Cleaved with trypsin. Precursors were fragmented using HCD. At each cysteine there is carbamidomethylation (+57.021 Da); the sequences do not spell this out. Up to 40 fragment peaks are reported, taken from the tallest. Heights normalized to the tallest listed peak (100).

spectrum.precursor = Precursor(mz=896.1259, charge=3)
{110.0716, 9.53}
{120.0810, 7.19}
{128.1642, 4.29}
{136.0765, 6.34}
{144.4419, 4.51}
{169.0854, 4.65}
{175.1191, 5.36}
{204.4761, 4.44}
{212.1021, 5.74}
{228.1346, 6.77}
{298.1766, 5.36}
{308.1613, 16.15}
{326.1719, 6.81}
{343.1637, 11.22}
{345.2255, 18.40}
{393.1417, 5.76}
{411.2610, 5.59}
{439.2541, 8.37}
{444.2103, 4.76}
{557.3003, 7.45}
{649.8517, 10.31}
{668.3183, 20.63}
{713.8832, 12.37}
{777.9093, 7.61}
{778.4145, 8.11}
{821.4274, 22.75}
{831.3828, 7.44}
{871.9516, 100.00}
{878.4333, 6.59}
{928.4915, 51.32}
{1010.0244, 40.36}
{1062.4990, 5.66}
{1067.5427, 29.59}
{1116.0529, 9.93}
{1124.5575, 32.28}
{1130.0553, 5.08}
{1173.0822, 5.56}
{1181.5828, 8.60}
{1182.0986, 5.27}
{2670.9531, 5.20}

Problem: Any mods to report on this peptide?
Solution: Yes. Mods: cyclisation to pyroglutamate on the N-terminus.

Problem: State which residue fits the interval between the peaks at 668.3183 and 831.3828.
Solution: The difference is 163.0645, which corresponds to tyrosine (Y), residue mass 163.0633.

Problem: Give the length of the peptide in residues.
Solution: Length: 23 residues.

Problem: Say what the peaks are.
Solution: 175.1191 = y(1) +R, 345.2255 = y(3) +VA, 557.3003 = y(5) +PD, 649.8517 = y(11)^2, 713.8832 = y(12)^2 +Q, 777.9093 = y(13)^2 +Q, 821.4274 = y(14)^2 +S, 871.9516 = y(15)^2 +T, 928.4915 = y(16)^2 +I, 1010.0244 = y(17)^2 +Y, 1067.5427 = y(18)^2 +D, 1124.5575 = y(19)^2 +N, 326.1719 = b(3) +[Gln->pyro-Glu]-QTI, 439.2541 = b(4) +L, 668.3183 = b(6) +ND, 831.3828 = b(7) +Y, 1116.0529 = y(19)-NH3^2, 308.1613 = b(3)-H2O, 298.1766 = a(3), 411.2610 = a(4), 228.1346 = internal LN, 393.1417 = internal NDY, 136.0765 = imm(Y), 778.4145 = y(13)^2+i

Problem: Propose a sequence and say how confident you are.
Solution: [Gln->pyro-Glu]-QTILNDYITSQQMQVNLRPDVAR
Chance of being right: 99%

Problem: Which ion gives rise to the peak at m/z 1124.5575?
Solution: The peak at m/z 1124.5575 is assigned to y(19)^2, which represents the last 19 residues (NDYITSQQMQVNLRPDVAR), charge 2+.

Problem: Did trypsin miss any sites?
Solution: No.

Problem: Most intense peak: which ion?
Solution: mz=871.9516; ion=y(15)^2; description=the last 15 residues (TSQQMQVNLRPDVAR), charge 2+

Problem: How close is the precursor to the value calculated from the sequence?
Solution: The theoretical m/z is 896.1254, which gives an error of +0.5 ppm.